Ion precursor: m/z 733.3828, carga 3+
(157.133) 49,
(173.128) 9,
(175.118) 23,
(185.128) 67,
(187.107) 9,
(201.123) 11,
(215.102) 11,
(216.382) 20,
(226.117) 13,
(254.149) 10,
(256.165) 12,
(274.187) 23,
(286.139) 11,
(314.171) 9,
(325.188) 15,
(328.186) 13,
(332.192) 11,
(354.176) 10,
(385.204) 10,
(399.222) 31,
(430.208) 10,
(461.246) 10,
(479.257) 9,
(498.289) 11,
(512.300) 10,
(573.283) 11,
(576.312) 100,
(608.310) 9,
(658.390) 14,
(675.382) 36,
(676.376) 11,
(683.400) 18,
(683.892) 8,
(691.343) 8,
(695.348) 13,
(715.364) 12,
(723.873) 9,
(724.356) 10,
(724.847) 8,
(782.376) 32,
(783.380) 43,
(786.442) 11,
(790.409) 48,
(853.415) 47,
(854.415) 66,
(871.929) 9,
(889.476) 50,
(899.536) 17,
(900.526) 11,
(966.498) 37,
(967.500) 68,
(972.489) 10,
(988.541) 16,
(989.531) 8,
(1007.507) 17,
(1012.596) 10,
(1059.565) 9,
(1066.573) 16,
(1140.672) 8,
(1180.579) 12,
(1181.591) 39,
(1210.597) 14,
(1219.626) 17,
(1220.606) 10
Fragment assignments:
ion	m/z
y4	332.192
y5	479.257
y6	576.312
y7	675.382
y8	790.409
y9	889.476
y10	988.541
y12	1219.626
y16^2	871.929
y19^2	1007.507
b2	185.128
b3	256.165
b11	1210.597
y2-NH3	201.123
b4-H2O	325.188
a2	157.133
internal VVD	314.171
internal AVVD	385.204
internal C[Carbamidomethyl]AVV	430.208
Ranking:
  ALASLMTYKC[Carbamidomethyl]AVVDVPFGGAK | confident
Modified residues: carbamidomethylation on C10 | Elemental formula: C99H160N24O28S2 | Calculated monoisotopic mass: 2197.1275 Da | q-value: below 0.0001 | Protein match: Glutamate dehydrogenase 1, mitochondrial (Glud1, P26443) | Residues the ladder does not order: A1-L2, S4-L5, M6-K9, C10-A11, G18-K21
Likely also present: LAVDVIASSFGQTR, charge 2, m/z 732.40; its peaks: y1 175.118, b4 399.222, y4 461.246, b5 498.289, y5 608.310, y6 695.348, y7 782.376, y8 853.415, y9 966.498

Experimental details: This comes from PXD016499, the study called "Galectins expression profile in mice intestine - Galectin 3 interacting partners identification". Species of origin: Mus musculus. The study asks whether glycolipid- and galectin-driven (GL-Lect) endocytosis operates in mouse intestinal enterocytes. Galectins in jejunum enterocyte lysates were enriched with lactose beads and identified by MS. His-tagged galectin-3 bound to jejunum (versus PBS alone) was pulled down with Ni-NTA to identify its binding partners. Conditions of this sample: strain: C57BL/6; material: jejunum enterocytes. Proteins were digested with trypsin. Precursors were fragmented using HCD.